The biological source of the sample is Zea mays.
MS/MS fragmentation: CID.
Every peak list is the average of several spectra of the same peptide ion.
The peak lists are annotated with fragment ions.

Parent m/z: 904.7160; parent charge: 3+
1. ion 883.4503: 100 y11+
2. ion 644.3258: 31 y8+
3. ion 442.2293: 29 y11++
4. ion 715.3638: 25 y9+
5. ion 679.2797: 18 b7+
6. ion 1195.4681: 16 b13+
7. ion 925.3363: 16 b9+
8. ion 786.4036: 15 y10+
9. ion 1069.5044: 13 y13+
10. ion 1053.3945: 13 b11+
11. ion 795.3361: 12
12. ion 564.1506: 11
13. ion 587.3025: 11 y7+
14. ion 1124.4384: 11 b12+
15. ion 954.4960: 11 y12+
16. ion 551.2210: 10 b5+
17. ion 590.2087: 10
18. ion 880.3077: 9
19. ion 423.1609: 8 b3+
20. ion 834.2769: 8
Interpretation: MYQGAGADMGAAAGM(+15.99)DEDAPAAGGSAAGPK, highly likely
Modifications: oxidation on M15 | Explained intensity: 87% | Cleavages seen: 14 of 29